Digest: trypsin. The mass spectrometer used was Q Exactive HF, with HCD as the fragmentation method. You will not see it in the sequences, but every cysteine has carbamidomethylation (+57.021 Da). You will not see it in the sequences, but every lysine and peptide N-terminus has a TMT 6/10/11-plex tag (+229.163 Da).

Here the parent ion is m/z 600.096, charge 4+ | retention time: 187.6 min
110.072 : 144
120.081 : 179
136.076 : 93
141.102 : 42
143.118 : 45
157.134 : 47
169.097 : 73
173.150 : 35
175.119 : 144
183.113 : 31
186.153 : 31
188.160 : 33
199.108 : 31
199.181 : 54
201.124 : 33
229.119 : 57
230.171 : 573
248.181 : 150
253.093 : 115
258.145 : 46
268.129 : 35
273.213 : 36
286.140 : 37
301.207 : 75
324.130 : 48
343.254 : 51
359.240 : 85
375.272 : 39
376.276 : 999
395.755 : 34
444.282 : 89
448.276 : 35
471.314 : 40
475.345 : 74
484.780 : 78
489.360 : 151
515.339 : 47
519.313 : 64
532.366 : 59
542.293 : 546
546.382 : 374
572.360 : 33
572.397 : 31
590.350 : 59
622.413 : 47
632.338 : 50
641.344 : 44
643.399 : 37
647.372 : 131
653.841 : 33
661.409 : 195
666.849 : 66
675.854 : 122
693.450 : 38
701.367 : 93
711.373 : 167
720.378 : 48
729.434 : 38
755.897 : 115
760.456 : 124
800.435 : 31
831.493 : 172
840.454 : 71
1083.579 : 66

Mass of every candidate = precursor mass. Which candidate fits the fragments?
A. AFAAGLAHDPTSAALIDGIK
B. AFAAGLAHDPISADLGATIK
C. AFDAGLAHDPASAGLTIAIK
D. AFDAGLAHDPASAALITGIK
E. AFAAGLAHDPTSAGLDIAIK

AFAAGLAHDPTSAALIDGIK, labeled A.

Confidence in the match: near certain
Labelled peaks:
110.072,H immonium
120.081,F immonium
199.108,internal-PT
201.124,internal-ID-CO
229.119,internal-ID
230.171,tag ion
253.093,internal-HD
268.129,internal-PTS-H2O
273.213,a(1)+
286.140,internal-PTS
301.207,b(1)+
324.130,internal-AHD
376.276,y(1)+
448.276,b(2)+
484.780,b(8)++
489.360,y(2)+
519.313,b(3)+
542.293,b(9)++
546.382,y(3)+
590.350,b(4)+
632.338,b(11)-H2O++
641.344,b(11)++
643.399,y(4)-H2O+
647.372,b(5)+
661.409,y(4)+
675.854,b(12)-H2O++
711.373,b(13)-H2O++
720.378,b(13)++
755.897,b(14)++
760.456,b(6)+
831.493,b(7)+
1083.579,b(9)+